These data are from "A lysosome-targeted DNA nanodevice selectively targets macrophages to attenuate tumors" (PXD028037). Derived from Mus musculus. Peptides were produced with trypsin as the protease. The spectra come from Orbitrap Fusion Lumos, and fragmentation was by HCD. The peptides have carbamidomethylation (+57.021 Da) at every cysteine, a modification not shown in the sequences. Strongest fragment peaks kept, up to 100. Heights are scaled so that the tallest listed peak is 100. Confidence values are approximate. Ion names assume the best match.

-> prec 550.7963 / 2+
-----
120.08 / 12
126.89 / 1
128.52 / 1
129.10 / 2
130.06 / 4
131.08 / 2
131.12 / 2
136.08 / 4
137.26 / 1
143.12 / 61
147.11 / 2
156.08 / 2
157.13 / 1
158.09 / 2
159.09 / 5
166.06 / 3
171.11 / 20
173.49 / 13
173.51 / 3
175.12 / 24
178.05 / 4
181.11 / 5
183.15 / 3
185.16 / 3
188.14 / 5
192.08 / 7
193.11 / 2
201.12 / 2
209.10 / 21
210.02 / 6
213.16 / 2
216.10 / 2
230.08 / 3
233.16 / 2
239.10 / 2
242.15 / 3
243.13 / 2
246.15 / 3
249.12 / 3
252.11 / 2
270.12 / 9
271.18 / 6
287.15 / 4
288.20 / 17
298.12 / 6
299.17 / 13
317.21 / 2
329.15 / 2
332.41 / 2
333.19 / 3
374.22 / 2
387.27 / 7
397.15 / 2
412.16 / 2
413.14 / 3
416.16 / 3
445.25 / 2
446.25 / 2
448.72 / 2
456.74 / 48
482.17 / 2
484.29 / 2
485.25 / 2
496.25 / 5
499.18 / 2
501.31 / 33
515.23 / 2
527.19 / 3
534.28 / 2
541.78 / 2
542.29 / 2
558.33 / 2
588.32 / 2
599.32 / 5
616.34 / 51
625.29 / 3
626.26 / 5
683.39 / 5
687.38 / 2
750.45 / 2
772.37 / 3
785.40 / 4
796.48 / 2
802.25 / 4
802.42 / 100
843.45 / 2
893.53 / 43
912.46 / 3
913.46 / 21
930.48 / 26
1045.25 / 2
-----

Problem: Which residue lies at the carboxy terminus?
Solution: R (arginine).

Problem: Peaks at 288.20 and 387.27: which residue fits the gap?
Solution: A gap of 99.07 fits valine (V), residue mass 99.07.

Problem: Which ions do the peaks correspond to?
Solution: 143.12: a2 | 158.09: y1-NH3 | 159.09: Imm-W | 171.11: b2 | 175.12: y1 | 185.16: internal VL-CO | 213.16: internal VL | 230.08: internal DN | 242.15: internal LQ | 271.18: a3 | 288.20: y2 | 299.17: b3 | 329.15: internal DNV | 387.27: y3 | 416.16: internal WDN | 456.74: y7-H2O(2+) | 484.29: y4-NH3 | 485.25: b4 | 501.31: y4 | 515.23: internal WDNV | 599.32: y5-NH3 | 616.34: y5 | 785.40: y6-NH3 | 802.42: y6 | 912.46: y7-H2O | 913.46: y7-NH3 | 930.48: y7

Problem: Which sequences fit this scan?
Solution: GLQWDNVLR
Conf.: 99%
Runners-up: nothing close

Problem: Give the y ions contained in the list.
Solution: y1, y2, y3, y4, y5, y6 and y7.

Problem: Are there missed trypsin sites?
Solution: The peptide contains none.

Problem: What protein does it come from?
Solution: N-acetylgalactosamine kinase (Galk2, Q68FH4), residues 259 to 267.

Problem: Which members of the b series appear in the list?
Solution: b2, b3 and b4.